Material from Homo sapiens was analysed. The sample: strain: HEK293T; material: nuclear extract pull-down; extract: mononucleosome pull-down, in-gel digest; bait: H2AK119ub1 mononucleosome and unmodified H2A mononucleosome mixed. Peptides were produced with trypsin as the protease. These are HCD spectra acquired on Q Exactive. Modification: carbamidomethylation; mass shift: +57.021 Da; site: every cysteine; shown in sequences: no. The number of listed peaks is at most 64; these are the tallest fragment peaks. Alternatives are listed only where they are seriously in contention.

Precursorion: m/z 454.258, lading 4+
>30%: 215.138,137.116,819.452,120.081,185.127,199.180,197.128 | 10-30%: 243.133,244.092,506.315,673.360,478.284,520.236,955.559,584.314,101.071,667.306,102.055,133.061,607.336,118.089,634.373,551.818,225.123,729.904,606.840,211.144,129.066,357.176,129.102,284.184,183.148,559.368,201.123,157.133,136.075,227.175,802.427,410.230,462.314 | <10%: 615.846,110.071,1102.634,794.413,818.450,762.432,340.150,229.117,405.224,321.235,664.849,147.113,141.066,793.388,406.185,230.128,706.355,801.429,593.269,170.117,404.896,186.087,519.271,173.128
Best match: ILELDQFK(+8)GQQGQK(+8)R(+10)
Estimated probability: 0.99
Close rivals: n/a
Modifications: a heavy SILAC label on K8, a heavy SILAC label on K14 and a heavy SILAC label on R15; Chemical formula: C60[13C]18H130N16[15N]8O24; Calculated monoisotopic mass: 1813.0056 Da; Intensity explained: 44%; Bonds covered: 12 of 14; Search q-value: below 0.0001; Organism: Homo sapiens; Order not fixed by the main ion series: G12-Q13
Peaks accounted for:
  101.071 immonium Q
  102.055 immonium E
  120.081 immonium F
  185.127 y1
  199.180 a2
  227.175 b2
  321.235 y2
  357.176 internal LDQ
  410.230 y7++
  478.284 y8++
  506.315 y4
  551.818 y9++
  607.336 y10-NH3++
  615.846 y10++
  634.373 y5
  664.849 y11-NH3++
  673.360 y11++
  729.904 y12++
  762.432 y6
  802.427 y7-NH3
  819.452 y7
  955.559 y8
  1102.634 y9